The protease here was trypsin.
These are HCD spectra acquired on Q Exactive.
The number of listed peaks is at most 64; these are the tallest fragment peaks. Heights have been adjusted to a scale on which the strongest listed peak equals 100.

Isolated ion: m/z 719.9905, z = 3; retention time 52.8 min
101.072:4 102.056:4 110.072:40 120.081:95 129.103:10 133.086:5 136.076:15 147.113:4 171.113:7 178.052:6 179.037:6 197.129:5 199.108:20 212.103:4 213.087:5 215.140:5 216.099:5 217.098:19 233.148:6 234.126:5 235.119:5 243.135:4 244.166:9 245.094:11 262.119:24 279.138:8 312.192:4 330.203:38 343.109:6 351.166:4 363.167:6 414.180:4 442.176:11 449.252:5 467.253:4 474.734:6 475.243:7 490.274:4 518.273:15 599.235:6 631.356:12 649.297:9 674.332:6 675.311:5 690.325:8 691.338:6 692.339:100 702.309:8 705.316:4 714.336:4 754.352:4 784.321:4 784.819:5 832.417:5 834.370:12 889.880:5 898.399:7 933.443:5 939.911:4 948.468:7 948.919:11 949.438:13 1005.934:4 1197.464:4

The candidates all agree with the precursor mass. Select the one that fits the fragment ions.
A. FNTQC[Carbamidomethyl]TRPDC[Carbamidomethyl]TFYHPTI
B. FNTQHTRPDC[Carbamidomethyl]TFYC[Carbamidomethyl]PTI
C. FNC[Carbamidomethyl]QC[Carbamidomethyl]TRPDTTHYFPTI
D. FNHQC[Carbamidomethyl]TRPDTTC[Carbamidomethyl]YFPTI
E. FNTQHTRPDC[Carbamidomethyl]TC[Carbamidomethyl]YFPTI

A fits best.

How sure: 99%
Peak labels: Imm-Q 101.072 | Imm-H 110.072 | Imm-F 120.081 | Imm-Y 136.076 | int. PT-CO 171.113 | int. PT 199.108 | int. PD 213.087 | y(2)-H2O 215.140 | int. NT 216.099 | y(2) 233.148 | a(2) 234.126 | int. HP 235.119 | b(2)-NH3 245.094 | b(2) 262.119 | y(3)-H2O 312.192 | y(3) 330.203 | b(3) 363.167 | y(4)-H2O 449.252 | y(4) 467.253 | y(12)^2+ 754.352 | y(13)^2+ 834.370 | y(14)-NH3^2+ 889.880 | y(14)^2+ 898.399 | y(15)-H2O^2+ 939.911 | y(15)^2+ 948.919 | y(16)^2+ 1005.934